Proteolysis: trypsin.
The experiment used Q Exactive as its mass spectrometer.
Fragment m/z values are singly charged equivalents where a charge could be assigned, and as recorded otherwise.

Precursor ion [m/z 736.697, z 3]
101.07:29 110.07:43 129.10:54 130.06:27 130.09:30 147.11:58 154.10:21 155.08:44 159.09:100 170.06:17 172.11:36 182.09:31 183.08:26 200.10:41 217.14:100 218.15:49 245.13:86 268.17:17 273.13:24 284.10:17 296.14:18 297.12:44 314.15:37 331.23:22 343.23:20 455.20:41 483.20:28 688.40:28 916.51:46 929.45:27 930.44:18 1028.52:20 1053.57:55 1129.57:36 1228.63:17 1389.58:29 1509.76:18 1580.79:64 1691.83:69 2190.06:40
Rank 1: QANWQADNNLHDIASQALAK (very high)
Elemental formula: C94H146N30O32; Monoisotopic mass: 2207.0719 Da; Bonds covered: 10 of 19; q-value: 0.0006; Observed mass: 2207.069 Da
Fragment ions: 101.07 (a1), 110.07 (imm H), 129.10 (y1-H2O), 130.09 (y1-NH3), 147.11 (y1), 159.09 (imm W), 172.11 (a2), 182.09 (b2-H2O), 183.08 (b2-NH3), 200.10 (b2), 218.15 (y2), 296.14 (b3-H2O), 297.12 (b3-NH3), 314.15 (b3), 331.23 (y3), 483.20 (b4-NH3), 688.40 (y7), 916.51 (y9), 1053.57 (y10), 1389.58 (b12-H2O), 1509.76 (y14), 1580.79 (y15), 1691.83 (y16-NH3)